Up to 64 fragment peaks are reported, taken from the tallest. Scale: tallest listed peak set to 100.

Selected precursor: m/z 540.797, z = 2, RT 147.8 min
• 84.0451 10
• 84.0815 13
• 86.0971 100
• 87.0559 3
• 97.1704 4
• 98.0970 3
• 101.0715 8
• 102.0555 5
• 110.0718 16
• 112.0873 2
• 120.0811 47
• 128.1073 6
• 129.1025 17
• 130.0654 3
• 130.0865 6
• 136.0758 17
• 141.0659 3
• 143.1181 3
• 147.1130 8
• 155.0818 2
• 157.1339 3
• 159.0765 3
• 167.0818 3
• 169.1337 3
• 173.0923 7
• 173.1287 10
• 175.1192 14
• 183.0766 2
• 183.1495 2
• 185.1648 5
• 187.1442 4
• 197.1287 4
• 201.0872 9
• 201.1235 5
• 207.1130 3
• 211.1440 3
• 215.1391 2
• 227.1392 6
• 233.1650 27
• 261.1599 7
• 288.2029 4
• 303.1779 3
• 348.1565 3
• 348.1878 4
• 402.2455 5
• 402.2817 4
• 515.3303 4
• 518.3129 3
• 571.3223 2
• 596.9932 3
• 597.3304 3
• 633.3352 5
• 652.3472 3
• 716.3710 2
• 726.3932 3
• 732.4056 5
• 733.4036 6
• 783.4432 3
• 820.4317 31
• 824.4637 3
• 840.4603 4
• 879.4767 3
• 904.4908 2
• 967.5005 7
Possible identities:
1. LFSW[+31.9898]LVQR | fairly confident, 90%
Modifications: dioxidation on W4 | Elemental formula: C51H77N13O13 | Bonds covered: 7 of 7 | Measured neutral mass: 1079.579 Da
Fragment matches:
84.05,imm. Q-NH3
86.10,imm. L/I
101.07,imm. Q
112.09,imm. R-NH3
120.08,imm. F
175.12,y1
233.17,a2
261.16,b2
303.18,y2
348.19,b3
402.25,y3
515.33,y4
716.37,y5-NH3
733.40,y5
820.43,y6
967.50,y7

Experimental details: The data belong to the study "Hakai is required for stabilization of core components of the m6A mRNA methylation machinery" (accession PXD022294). Species sampled: Drosophila melanogaster. Recorded for this sample: strain: S2R+; material: cells; genotype: control knockdown (lacZ dsRNA). The protease here was trypsin. The measurements used Q Exactive Plus as the mass spectrometer and HCD for fragmentation.